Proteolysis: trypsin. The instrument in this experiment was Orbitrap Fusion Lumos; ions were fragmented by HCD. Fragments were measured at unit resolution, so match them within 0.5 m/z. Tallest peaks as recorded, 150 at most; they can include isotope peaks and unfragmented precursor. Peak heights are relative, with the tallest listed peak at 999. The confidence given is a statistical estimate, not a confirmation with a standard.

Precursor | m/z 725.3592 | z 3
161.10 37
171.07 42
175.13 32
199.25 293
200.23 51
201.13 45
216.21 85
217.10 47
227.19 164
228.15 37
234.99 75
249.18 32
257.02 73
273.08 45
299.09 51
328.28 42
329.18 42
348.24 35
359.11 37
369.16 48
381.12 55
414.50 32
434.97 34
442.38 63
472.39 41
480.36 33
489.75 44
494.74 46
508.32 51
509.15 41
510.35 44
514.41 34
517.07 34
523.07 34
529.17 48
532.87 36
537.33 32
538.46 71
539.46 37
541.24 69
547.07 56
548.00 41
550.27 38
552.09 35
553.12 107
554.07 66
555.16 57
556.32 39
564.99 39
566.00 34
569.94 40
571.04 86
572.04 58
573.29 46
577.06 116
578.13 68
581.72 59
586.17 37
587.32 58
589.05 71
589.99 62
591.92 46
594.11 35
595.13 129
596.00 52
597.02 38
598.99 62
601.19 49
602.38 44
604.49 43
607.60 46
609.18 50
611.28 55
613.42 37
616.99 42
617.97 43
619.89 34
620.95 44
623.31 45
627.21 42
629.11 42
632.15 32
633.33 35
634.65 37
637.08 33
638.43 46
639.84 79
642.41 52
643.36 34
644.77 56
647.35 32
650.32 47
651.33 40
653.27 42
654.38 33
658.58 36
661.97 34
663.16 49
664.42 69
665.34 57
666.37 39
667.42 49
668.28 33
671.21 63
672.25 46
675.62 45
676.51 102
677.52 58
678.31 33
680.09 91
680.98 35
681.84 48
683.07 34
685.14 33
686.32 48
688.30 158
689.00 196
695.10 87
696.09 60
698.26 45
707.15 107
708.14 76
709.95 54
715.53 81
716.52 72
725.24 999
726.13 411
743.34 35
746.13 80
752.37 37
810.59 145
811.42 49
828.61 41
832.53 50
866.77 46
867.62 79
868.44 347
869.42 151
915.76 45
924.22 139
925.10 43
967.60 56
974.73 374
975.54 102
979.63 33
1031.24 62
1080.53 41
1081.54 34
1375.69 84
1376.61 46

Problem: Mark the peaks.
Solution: {"642.41": "y6", "868.44": "y8", "967.60": "y9", "639.84": "y12^2", "1375.69": "y13", "688.30": "y13^2", "746.13": "y14^2", "810.59": "y15^2", "924.22": "y17^2", "974.73": "y18^2", "1031.24": "y19^2", "227.19": "b2", "328.28": "b3", "442.38": "b4", "604.49": "b11^2", "199.25": "a2", "869.42": "y8 M+1", "1376.61": "y13 M+1"}

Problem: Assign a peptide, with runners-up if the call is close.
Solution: ILTNIEDPSSHVPEFSSSSK
Probability correct: 99%
Competing matches: nothing close

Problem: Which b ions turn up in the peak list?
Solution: b2, b3, b4 and b11.